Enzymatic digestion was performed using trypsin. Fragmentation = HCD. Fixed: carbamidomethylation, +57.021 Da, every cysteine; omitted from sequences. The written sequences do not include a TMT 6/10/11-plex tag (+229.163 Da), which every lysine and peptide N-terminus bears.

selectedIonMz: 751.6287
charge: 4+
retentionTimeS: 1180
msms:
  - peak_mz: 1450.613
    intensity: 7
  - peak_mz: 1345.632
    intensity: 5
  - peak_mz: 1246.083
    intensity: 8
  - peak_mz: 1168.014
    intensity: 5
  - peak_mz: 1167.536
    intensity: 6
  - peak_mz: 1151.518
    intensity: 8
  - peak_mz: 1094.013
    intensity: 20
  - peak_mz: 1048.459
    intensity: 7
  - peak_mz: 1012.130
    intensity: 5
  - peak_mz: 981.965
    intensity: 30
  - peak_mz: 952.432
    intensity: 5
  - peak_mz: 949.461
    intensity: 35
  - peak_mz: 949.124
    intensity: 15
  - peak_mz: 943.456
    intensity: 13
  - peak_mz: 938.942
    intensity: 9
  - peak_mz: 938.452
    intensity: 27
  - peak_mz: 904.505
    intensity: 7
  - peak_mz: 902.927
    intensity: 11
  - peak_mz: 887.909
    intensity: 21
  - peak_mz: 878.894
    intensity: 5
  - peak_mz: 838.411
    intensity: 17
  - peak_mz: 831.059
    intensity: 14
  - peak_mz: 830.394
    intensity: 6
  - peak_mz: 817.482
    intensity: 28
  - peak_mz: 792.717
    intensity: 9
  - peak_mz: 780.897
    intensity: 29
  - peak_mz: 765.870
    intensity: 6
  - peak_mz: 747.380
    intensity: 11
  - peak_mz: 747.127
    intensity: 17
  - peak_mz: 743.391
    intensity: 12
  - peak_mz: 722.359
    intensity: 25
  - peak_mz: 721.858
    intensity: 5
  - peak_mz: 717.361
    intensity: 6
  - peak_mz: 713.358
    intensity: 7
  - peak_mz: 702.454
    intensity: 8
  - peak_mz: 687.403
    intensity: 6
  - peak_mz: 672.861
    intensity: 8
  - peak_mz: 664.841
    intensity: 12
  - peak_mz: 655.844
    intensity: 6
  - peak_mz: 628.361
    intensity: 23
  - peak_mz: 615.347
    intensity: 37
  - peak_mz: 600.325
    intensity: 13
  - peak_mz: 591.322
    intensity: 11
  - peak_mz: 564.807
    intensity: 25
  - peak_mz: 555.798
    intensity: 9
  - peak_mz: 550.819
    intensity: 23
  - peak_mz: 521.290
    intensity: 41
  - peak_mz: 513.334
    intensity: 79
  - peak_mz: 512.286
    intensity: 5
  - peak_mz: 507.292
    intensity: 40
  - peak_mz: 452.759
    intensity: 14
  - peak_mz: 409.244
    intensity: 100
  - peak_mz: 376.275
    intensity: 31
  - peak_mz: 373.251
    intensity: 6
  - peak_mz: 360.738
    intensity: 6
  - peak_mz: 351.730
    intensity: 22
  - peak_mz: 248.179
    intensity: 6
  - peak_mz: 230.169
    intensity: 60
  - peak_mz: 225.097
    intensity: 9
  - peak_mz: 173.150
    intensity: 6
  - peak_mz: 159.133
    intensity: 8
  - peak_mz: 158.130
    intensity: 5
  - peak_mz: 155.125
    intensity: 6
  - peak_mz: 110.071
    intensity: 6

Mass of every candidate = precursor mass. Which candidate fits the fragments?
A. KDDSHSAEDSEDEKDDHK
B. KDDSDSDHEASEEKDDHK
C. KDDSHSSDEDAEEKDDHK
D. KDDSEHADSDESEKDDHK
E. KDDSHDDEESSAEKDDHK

A, KDDSHSAEDSEDEKDDHK.

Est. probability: 99%
Fragment matches: {"110.07": "imm. H", "225.10": "int. SH", "230.17": "intact tag", "351.73": "b2++", "376.28": "y1", "409.24": "b3++", "452.76": "b4++", "512.29": "b5-H2O++", "513.33": "y2", "521.29": "b5++", "555.80": "b6-H2O++", "564.81": "b6++", "591.32": "b7-H2O++", "600.33": "b7++", "615.35": "y6++", "628.36": "y3", "655.84": "b8-H2O++", "664.84": "b8++", "672.86": "y7++", "702.45": "b2", "713.36": "b9-H2O++", "717.36": "int. DEKD", "722.36": "b9++", "743.39": "y4", "747.13": "p-H2O++++", "747.38": "p-H2O++++ isotope", "765.87": "b10++", "780.90": "y9++", "792.72": "b15+++", "817.48": "b3", "830.39": "b11++", "831.06": "b16+++", "838.41": "y10++", "887.91": "b12++", "902.93": "y11++", "904.51": "b4", "938.45": "y12++", "952.43": "b13++", "981.97": "y13++", "1094.01": "y15++", "1151.52": "y16++", "1246.08": "b16++"}